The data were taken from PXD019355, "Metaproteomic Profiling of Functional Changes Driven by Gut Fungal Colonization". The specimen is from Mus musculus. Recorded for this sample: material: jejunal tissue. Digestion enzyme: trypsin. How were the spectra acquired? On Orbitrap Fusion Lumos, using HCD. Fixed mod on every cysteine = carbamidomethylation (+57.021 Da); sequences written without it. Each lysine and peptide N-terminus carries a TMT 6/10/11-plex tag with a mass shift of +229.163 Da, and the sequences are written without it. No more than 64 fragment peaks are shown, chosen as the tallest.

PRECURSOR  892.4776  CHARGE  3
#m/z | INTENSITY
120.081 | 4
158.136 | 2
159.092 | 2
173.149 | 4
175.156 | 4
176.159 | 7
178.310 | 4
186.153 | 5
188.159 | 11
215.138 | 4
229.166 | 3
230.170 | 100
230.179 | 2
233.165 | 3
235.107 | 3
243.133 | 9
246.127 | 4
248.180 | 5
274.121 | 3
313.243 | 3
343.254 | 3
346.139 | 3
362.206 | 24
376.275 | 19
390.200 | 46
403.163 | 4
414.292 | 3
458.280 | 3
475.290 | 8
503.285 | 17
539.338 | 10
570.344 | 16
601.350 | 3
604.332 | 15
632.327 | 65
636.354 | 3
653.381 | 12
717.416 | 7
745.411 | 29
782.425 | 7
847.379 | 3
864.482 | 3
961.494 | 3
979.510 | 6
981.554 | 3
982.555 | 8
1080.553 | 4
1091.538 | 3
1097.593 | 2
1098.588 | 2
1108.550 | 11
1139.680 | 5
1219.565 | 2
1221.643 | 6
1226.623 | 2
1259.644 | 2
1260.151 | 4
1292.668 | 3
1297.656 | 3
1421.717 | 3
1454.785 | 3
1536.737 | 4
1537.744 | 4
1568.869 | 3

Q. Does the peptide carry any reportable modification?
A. None.

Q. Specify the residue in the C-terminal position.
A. K, that is, lysine.

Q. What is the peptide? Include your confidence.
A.
* CLELFSELAEDKENYK (99%)

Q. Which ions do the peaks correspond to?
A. 376.275 (y1), 539.338 (y2), 653.381 (y3), 782.425 (y4), 1139.680 (y5), 570.344 (y5 2+), 1454.785 (y8), 390.200 (b1), 503.285 (b2), 632.327 (b3), 745.411 (b4), 979.510 (b6), 1108.550 (b7), 1221.643 (b8), 1292.668 (b9), 1421.717 (b10), 1536.737 (b11), 636.354 (y3-NH3), 961.494 (b6-H2O), 362.206 (a1), 475.290 (a2), 604.332 (a3), 717.416 (a4), 1080.553 (a7), 215.138 (int. LE-CO), 235.107 (int. FS), 243.133 (int. LE), 601.350 (int. KEN), 120.081 (imm(F)), 230.170 (cleaved tag), 1537.744 (b11 iso1)

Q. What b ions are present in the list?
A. b1, b2, b3, b4, b6, b7, b8, b9, b10 and b11.